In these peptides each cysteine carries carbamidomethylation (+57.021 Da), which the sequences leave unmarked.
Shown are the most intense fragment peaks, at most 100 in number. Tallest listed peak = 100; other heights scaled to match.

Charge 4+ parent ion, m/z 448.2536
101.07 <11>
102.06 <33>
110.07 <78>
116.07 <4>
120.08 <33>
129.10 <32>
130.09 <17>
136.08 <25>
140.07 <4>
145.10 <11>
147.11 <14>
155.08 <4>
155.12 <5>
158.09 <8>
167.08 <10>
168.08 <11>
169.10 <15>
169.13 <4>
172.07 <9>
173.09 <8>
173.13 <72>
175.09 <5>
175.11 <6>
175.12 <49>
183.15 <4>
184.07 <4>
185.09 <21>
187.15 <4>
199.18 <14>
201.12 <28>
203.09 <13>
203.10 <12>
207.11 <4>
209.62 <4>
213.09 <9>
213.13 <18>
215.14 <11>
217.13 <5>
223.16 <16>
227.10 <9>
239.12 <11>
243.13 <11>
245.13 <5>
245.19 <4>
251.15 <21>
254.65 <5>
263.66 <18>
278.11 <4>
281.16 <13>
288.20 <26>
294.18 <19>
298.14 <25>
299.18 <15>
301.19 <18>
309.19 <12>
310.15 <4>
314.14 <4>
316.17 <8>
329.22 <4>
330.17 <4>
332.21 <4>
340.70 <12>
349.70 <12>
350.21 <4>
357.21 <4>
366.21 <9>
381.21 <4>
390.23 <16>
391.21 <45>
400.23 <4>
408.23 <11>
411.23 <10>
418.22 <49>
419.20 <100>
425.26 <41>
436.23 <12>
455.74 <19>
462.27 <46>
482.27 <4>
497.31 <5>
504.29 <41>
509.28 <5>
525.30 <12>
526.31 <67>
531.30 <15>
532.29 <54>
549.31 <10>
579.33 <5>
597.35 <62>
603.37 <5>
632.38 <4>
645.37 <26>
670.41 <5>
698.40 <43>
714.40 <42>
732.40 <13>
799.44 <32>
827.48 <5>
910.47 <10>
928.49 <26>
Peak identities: {"175.12": "y1 +R", "288.20": "y2 +L", "425.26": "y3 +H", "213.13": "y3²⁺", "526.31": "y4 +T", "263.66": "y4²⁺", "597.35": "y5 +A", "698.40": "y6 +T", "349.70": "y6²⁺", "799.44": "y7 +T", "400.23": "y7²⁺", "928.49": "y8 +E", "299.18": "b3 +QGI", "436.23": "b4 +H", "549.31": "b5 +I", "408.23": "y3-NH3", "509.28": "y4-NH3", "254.65": "y4-H2O²⁺", "579.33": "y5-H2O", "340.70": "y6-H2O²⁺", "910.47": "y8-H2O", "455.74": "y8-H2O²⁺", "168.08": "b2-H2O", "281.16": "b3-H2O", "418.22": "b4-H2O", "419.20": "b4-NH3", "209.62": "b4-H2O²⁺", "531.30": "b5-H2O", "532.29": "b5-NH3", "645.37": "b6-NH3", "732.40": "b7-NH3", "366.21": "b7-H2O²⁺", "101.07": "a1", "158.09": "a2", "145.10": "internal TA-CO", "155.08": "internal TA-H2O", "173.09": "internal TA", "173.13": "internal IS-CO", "175.11": "internal TT-CO", "185.09": "internal TT-H2O", "201.12": "internal IS", "203.10": "internal TT", "215.14": "internal LE-CO", "223.16": "internal IH-CO", "239.12": "internal TH", "243.13": "internal LE", "251.15": "internal IH", "330.17": "internal SLE", "102.06": "Imm-E", "110.07": "Imm-H"}
Hits:
- QGIHIISLETTATHLR (prob. 0.99)
PTMs: none | Precursor mass error: +0.4 ppm | Intensity explained: 66% | Bond coverage: 11 of 15 | Protein match: Small ribosomal subunit protein uS2m (mrp4, V5ILE0) | Protein positions: 190-205 | Taxon: Neurospora crassa | Neutral mass: 1788.985 Da | Residues the ladder does not order: Q1-I3, I6-L8

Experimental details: The sample material stems from Neurospora crassa. Sample conditions: strain: FGSC 2489; genotype: wild type; medium: Vogel's salts, pre-grown on 2% sucrose; treatment: cellobiose; dose: 0.5%; time: 2 minute. Protein digestion was performed with trypsin. Note that the instrument was Q Exactive.